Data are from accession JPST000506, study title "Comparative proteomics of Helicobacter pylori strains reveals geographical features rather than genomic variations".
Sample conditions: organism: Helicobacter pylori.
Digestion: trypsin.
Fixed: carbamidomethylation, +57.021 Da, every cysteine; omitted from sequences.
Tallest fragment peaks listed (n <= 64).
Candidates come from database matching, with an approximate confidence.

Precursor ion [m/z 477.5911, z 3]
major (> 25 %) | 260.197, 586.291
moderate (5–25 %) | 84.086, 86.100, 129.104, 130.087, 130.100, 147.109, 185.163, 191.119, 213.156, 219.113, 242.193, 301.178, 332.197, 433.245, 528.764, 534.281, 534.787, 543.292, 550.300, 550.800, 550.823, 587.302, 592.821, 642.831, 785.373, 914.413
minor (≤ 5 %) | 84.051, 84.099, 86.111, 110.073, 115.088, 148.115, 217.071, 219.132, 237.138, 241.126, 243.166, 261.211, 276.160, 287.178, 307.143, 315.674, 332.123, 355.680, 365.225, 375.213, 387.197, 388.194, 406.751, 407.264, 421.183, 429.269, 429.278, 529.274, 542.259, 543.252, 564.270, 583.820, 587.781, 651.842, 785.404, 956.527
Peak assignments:
m/z 147.109: y1 +K
m/z 260.197: y2 +I
m/z 375.213: y3 +D
m/z 587.302: y10++
m/z 387.197: b3 +TRE
m/z 315.674: b5++ +SR
m/z 528.764: b9++
m/z 586.291: b10++ +D
m/z 642.831: b11++ +I
m/z 129.104: y1-H2O
m/z 130.087: y1-NH3
m/z 243.166: y2-NH3
m/z 241.126: b2-NH3
m/z 355.680: b6-NH3++
m/z 529.274: int. RESR
m/z 148.115: y1 13C
Potential peptides:
1. TRESRPISEDIK - secure
Elemental formula: C59H103N19O22
Precursor error: -0.7 ppm
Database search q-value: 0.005
Protein's organism: Helicobacter pylori
Precursor neutral mass: 1429.751 Da